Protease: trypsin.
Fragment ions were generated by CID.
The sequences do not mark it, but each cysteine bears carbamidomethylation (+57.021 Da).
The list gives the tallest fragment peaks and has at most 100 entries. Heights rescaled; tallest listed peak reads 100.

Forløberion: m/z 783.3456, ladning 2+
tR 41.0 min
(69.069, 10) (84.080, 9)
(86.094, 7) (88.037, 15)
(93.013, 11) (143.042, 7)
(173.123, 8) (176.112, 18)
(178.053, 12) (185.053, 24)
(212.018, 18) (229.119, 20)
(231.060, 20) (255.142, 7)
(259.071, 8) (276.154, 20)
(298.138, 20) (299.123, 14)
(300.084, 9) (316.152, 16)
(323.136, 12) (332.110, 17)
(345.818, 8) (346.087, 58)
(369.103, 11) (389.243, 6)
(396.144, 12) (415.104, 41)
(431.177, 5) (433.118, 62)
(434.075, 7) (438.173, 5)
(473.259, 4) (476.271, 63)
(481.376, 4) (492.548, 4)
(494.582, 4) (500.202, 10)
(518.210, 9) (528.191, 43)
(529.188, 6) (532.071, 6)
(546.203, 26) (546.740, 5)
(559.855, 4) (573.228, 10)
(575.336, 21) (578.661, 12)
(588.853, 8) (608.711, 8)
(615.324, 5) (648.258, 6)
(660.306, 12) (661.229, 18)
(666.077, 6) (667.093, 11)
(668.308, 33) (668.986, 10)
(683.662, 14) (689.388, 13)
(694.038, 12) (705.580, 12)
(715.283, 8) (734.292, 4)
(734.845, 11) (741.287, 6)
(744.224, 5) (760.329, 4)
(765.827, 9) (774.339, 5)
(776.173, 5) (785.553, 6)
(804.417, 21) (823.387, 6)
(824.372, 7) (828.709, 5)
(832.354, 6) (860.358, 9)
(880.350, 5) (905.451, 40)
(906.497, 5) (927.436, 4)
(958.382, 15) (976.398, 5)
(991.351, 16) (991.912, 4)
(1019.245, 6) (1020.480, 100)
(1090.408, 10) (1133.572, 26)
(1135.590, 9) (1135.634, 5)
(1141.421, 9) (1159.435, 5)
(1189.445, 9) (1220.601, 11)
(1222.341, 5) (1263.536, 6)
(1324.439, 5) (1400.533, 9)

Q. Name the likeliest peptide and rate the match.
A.
1) DDDSIDTDNVSIEK (confident, 99%)

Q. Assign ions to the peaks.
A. 1020.480 is y9+, 476.271 is y4+, 433.118 is b4+, 346.087 is b3+, 528.191 is b5-H2O+, 415.104 is b4-H2O+, 905.451 is y8+, 668.308 is y12++, 546.203 is b5+, 1133.572 is y10+, 575.336 is y5+, 804.417 is y7+, 229.119 is internal ID, 276.154 is y2+, 231.060 is b2+, 298.138 is internal DSI-H2O, 661.229 is b6+, 332.110 is internal DTD, 991.351 is b9+, 316.152 is internal DSI, 689.388 is y6+, 1220.601 is y11+, 1090.408 is b10+, 84.080 is imm K-NH3, 518.210 is a5+, 86.094 is imm L/I, 389.243 is y3+, 774.339 is parent-H2O++, 431.177 is internal DDSI, 1159.435 is b11-H2O+

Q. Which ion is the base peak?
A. m/z 1020.480 is labelled y9+, which refers to the last 9 residues (DTDNVSIEK), charge 1+.